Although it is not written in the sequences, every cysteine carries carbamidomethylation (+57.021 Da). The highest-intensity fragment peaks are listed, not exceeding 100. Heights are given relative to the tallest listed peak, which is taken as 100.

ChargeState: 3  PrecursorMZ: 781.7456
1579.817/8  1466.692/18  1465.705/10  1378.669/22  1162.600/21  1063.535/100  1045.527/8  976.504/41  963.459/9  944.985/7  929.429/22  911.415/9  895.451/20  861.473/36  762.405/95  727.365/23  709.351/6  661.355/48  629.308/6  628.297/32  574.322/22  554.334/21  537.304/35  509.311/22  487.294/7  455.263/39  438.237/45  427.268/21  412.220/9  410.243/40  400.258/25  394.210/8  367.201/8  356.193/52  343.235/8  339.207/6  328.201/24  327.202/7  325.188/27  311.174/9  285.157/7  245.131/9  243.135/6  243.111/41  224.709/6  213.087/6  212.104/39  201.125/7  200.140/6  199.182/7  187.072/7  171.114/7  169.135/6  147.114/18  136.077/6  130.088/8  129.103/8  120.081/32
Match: AGNLVVPNLSSEVSDVTSSSGPVK
Conf.: 99%
PTMs: none
Monoisotopic mass: 2342.1965 Da
Share of listed intensity explained: 80%
Measured neutral mass: 2342.215 Da
Identified fragments: 129.103 y1-H2O, 130.088 y1-NH3, 147.114 y1, 201.125 internal LS, 212.104 internal PN, 243.111 b3, 285.157 internal GNL, 311.174 internal VPN, 325.188 internal PNL, 327.202 internal NLV, 328.201 a4, 343.235 y3, 356.193 b4, 400.258 y4, 410.243 internal VVPN, 412.220 internal PNLS, 427.268 a5, 438.237 b5-NH3, 455.263 b5, 487.294 y5, 537.304 b6-NH3, 554.334 b6, 574.322 y6, 628.297 internal PNLSSE, 661.355 y7, 762.405 y8, 861.473 y9, 895.451 y18++, 944.985 y19++, 976.504 y10, 1045.527 y11-H2O, 1063.535 y11, 1162.600 y12, 1378.669 y14, 1465.705 y15

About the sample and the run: The biological source of the sample is Arabidopsis thaliana. Soluble proteins from ground 6 DAS seedlings in HEPES buffer, short SDS-PAGE, in-gel trypsin digestion; nanoLC on a 40 cm C18 column, 60 min gradient, Q Exactive HF DDA (top 30). Sample conditions: strain: Col-0; genotype: wild type; material: seedlings (cotyledons); treatment: lincomycin; time: 6 days after sowing; extract: soluble protein fraction. Proteins were digested with trypsin.